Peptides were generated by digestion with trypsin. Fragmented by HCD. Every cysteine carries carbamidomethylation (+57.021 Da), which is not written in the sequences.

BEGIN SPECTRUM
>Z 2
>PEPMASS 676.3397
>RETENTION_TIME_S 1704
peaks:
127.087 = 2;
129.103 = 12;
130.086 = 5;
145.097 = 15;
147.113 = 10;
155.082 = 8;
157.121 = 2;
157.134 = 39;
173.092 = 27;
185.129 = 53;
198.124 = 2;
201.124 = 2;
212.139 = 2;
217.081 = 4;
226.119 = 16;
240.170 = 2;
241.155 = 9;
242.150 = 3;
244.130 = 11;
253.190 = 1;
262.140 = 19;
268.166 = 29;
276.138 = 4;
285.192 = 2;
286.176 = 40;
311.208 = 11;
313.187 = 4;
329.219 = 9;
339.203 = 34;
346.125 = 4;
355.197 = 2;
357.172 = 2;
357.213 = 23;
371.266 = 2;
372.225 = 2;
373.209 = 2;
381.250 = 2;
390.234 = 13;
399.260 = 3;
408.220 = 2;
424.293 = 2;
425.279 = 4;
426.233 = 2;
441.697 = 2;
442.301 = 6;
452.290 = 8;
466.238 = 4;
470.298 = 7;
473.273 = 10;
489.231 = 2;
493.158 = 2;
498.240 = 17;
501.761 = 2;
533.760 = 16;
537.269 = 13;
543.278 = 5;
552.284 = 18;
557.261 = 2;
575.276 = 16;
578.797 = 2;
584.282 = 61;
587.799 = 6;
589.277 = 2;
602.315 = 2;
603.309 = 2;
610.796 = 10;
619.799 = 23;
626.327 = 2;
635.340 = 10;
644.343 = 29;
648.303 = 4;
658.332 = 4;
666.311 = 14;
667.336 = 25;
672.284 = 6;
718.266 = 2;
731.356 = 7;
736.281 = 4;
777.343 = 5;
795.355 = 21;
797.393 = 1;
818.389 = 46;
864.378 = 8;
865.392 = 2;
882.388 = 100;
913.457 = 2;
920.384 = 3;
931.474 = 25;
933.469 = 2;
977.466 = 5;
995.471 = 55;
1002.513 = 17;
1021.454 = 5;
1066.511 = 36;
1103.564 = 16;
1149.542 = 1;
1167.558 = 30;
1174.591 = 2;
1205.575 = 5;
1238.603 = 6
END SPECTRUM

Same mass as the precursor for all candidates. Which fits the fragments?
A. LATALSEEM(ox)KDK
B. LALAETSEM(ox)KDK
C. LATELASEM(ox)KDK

It is A, LATALSEEM(ox)KDK.

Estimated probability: 0.99
Fragment annotation: 882.39 (y7); 584.28 (y10²⁺); 995.47 (y8); 185.13 (b2); 818.39 (y7-CH4SO); 286.18 (b3); 157.13 (a2); 1066.51 (y9); 339.20 (b4-H2O); 1167.56 (y10); 268.17 (b3-H2O); 644.34 (parent-CH4SO²⁺); 173.09 (int(AT)); 931.47 (y8-CH4SO); 667.34 (parent-H2O²⁺); 357.21 (b4); 619.80 (y11²⁺); 795.36 (y6); 262.14 (y2); 552.28 (y10-CH4SO²⁺); 1002.51 (y9-CH4SO); 498.24 (y8²⁺); 533.76 (y9²⁺); 1103.56 (y10-CH4SO); 575.28 (y10-H2O²⁺); 145.10 (int(AT-CO)); 666.31 (y5); 390.23 (y3); 537.27 (y4); 129.10 (y1-H2O); 244.13 (y2-H2O); 610.80 (y11-H2O²⁺); 473.27 (y4-CH4SO); 147.11 (y1); 329.22 (a4); 155.08 (int(AT-H2O)); 452.29 (b5-H2O); 864.38 (y7-H2O); 470.30 (b5); 731.36 (y6-CH4SO); 1238.60 (y11); 587.80 (y11-CH4SO²⁺); 442.30 (a5); 1205.58 (b11); 130.09 (y1-NH3); 777.34 (y6-H2O); 977.47 (y8-H2O); 648.30 (y5-H2O); 346.13 (int(SEE)); 276.14 (int(M(ox)K)); 466.24 (y8-CH4SO²⁺); 217.08 (int(SE)); 602.32 (y5-CH4SO); 501.76 (y9-CH4SO²⁺); 489.23 (y8-H2O²⁺); 372.23 (y3-H2O); 441.70 (y7²⁺); 201.12 (int(LS)); 373.21 (y3-NH3); 493.16 (int(SEEM(ox))); 1174.59 (y11-CH4SO); 1149.54 (y10-H2O)